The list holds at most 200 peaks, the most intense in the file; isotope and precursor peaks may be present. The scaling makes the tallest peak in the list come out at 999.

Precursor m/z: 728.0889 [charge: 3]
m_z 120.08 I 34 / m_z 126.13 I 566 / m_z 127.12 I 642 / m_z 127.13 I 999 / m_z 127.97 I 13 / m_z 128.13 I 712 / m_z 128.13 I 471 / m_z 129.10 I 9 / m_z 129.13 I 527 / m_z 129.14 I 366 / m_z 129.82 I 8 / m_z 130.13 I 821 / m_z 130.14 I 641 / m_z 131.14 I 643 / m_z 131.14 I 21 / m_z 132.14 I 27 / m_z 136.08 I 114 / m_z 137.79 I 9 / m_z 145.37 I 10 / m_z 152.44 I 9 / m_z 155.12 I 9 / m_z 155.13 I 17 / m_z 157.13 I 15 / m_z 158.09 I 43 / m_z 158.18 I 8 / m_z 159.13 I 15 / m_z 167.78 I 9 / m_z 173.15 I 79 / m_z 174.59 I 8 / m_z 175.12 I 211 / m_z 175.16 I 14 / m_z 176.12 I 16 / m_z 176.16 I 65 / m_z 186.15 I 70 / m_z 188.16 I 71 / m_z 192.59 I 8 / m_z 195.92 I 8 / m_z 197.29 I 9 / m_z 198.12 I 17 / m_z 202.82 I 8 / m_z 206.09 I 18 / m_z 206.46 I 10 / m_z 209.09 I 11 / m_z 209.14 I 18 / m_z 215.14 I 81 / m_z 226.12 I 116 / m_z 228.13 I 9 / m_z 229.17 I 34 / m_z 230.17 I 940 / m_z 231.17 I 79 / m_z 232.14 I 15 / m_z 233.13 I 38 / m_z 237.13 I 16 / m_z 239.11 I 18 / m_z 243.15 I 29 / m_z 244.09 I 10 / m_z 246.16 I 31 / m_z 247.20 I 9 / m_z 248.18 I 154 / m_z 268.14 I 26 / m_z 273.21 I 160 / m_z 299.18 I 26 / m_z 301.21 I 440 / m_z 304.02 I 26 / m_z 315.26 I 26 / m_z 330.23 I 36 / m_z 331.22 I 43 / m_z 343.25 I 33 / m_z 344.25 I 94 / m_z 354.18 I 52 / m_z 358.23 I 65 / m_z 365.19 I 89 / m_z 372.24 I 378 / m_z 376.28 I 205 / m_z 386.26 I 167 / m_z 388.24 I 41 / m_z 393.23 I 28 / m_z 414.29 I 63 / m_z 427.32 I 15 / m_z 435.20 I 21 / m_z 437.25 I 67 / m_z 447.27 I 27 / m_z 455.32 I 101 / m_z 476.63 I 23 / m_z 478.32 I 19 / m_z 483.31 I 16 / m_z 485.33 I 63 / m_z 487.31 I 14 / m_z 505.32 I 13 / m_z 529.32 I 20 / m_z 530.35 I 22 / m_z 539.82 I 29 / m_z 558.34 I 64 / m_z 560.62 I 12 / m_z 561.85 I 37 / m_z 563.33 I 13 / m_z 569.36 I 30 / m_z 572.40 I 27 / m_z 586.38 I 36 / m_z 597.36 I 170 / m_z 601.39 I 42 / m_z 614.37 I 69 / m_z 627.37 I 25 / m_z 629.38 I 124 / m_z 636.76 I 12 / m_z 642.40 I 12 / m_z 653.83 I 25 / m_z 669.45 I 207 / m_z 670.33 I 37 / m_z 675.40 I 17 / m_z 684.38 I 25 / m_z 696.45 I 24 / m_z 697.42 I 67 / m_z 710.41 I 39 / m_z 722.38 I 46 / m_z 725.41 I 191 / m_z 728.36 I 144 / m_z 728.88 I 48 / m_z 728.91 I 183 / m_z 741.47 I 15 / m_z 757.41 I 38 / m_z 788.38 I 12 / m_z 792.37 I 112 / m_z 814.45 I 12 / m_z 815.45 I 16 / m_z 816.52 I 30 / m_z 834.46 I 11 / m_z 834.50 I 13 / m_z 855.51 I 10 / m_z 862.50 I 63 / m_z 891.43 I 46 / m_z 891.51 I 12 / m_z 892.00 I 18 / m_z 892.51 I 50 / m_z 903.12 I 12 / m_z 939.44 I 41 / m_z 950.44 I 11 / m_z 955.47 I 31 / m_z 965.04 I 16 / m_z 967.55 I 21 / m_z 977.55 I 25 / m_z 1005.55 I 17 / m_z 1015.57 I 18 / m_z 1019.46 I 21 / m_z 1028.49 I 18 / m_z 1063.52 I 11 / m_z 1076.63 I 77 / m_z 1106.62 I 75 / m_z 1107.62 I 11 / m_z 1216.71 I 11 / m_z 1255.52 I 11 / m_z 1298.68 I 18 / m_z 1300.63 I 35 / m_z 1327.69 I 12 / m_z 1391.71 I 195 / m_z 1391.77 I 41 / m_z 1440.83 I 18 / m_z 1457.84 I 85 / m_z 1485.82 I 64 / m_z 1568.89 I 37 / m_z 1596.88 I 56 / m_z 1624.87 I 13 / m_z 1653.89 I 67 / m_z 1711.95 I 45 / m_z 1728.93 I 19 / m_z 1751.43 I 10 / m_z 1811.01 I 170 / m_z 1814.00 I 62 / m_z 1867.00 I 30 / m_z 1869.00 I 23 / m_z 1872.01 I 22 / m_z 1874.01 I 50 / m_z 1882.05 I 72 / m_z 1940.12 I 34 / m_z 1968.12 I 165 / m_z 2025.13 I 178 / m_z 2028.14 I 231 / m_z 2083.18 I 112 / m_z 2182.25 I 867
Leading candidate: (tmt)-AAPQQPQRPYFPK(tmt)PV, confident, 99%
PTMs: a TMT 6/10/11-plex tag on the N-terminus and a TMT 6/10/11-plex tag on K13
Bonds covered: 9 of 14
Neutral mass: 2181.245 Da
Peptide ends: one end was not made by the enzyme
Labelled peaks: 215.14 y2, 572.40 y3, 669.45 y4, 816.52 y5, 1076.63 y7, 1457.84 y10, 1811.01 y13, 1882.05 y14, 301.21 b1, 372.24 b2, 597.36 b4, 725.41 b5, 1106.62 b8, 757.41 b11^2, 1968.12 b13, 1440.83 y10-NH3, 1568.89 y11-NH3, 273.21 a1, 344.25 a2, 569.36 a4, 697.42 a5, 1940.12 a13, 2182.25 precursor, 354.18 internal-PQQ, 862.50 internal-PYFPK(tmt), 120.08 imm(F), 136.08 imm(Y), 230.17 cleaved tag, 126.13 reporter, 127.12 reporter, 127.13 reporter, 128.13 reporter, 128.13 reporter, 129.13 reporter, 129.14 reporter, 130.13 reporter, 130.14 reporter, 131.14 reporter, 131.14 reporter, 132.14 reporter iso1, 231.17 cleaved tag iso1, 1107.62 b8 iso1

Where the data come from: Sample conditions: organism: Eulimnogammarus verrucosus; material: whole body; mixed conditions: heat shock (24.6 °C, 24 h), control 6 °C before and after exposition, pooled reference. Protein cleavage by trypsin. For these measurements the instrument was Q Exactive. Processing: isotope clusters collapsed and converted to charge 1; other peaks left as measured.